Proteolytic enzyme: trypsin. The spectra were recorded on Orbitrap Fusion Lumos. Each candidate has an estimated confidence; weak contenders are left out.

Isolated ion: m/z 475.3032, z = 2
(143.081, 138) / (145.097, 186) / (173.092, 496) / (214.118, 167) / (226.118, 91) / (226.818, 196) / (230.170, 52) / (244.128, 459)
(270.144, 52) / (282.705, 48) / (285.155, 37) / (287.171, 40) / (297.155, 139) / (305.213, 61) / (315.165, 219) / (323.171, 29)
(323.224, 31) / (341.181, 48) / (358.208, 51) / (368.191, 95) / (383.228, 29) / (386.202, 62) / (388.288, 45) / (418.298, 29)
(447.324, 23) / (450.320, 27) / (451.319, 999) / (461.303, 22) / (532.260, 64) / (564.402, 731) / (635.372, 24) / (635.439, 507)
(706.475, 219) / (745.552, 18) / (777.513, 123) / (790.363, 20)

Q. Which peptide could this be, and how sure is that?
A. TAAAALK(tmtpro)
Confidence: near certain, 98%
Competing matches: none in contention

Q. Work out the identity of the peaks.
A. 451.319 [y1], 564.402 [y2], 635.439 [y3], 173.092 [b2], 244.128 [b3], 315.165 [b4], 706.475 [y4], 145.097 [a2], 214.118 [int(AAA)], 297.155 [b4-H2O], 143.081 [int(AA)], 777.513 [y5], 368.191 [b5-H2O], 226.118 [b3-H2O], 386.202 [b5], 305.213 [cleaved tag], 358.208 [a5], 287.171 [a4], 285.155 [int(AAAA)]

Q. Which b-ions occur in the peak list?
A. b2, b3, b4 and b5.